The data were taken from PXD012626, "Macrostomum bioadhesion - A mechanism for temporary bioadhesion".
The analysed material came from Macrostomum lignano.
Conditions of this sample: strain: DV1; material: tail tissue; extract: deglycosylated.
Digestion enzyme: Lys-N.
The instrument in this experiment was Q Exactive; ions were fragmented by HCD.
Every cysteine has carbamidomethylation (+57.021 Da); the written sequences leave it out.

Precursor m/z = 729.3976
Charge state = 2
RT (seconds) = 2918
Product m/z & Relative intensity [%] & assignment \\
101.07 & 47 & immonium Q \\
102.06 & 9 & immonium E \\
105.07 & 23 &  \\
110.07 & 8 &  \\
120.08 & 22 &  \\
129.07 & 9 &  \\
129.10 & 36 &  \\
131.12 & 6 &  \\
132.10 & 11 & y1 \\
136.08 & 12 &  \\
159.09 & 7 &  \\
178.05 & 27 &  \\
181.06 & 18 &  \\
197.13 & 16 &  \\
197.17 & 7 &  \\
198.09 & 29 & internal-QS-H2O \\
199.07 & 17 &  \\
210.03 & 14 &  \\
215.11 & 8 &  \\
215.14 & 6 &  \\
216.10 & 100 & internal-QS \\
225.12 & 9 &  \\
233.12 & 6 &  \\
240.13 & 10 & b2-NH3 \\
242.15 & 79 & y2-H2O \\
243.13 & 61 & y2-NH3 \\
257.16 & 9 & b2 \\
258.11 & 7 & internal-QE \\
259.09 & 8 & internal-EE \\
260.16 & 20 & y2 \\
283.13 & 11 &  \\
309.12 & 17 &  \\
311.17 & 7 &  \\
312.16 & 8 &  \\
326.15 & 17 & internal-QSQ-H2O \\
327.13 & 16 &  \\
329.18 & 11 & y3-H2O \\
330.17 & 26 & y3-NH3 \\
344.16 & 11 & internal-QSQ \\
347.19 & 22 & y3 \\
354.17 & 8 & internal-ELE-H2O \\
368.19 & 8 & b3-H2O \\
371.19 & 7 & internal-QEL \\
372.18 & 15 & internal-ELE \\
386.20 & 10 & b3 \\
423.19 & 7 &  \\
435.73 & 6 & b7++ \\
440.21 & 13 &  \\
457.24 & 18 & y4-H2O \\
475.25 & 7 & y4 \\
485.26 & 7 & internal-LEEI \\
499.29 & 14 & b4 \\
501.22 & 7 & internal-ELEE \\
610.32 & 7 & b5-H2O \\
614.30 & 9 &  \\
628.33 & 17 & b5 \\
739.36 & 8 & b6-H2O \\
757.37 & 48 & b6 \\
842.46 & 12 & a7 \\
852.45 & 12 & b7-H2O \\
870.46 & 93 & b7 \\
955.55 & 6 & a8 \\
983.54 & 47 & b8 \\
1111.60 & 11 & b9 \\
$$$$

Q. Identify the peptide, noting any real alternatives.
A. KQELEEIIQSQL (99%)

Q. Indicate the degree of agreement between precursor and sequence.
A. We calculate m/z 729.3959, so the error is +2.3 ppm.

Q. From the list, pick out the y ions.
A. y1, y2, y3 and y4.

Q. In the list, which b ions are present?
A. b2, b3, b4, b5, b6, b7, b8 and b9.